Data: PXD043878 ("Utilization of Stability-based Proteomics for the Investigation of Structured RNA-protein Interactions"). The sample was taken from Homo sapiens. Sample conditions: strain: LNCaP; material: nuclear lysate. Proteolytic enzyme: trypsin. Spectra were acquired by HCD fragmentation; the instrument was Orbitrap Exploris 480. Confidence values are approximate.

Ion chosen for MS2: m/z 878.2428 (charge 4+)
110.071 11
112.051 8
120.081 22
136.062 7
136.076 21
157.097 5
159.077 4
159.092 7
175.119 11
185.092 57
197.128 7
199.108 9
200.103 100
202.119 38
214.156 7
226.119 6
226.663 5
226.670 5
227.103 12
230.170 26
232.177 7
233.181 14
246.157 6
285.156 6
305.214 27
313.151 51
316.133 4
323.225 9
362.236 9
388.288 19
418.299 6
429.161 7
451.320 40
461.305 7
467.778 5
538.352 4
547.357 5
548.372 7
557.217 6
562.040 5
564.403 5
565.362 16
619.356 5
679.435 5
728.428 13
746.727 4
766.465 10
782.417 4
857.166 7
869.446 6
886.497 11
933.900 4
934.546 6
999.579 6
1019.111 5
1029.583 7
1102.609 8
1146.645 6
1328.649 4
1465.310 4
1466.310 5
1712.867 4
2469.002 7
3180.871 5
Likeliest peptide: (+42.01)-AAQIPESDQIK(+304.21)QFK(+304.21)EFLGTYNK(+304.21), 0.90
Modified residues: acetylation on the N-terminus, a TMTpro tag on K11, a TMTpro tag on K14 and a TMTpro tag on K22; Molecular formula: C142[13C]21H256N32[15N]6O46; Theoretical neutral mass: 3508.9388 Da; Error: +1.0 ppm; Cleavages seen: 8 of 21; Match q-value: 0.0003; Protein: Mitochondrial import inner membrane translocase subunit Tim9 (TIMM9, Q9Y5J7); Organism: Homo sapiens; Order taken from the database: A1-A2, I4-E15, G18-T19
Ion assignments: 451.320 = y(1) | 565.362 = y(2) | 728.428 = y(3) | 886.497 = y(5) | 999.579 = y(6) | 1146.645 = y(7) | 185.092 = b(2) | 313.151 = b(3) | 157.097 = a(2) | 285.156 = a(3) | 429.161 = internal PESD | 557.217 = internal PESDQ | 120.081 = imm(F) | 136.076 = imm(Y) | 305.214 = intact tag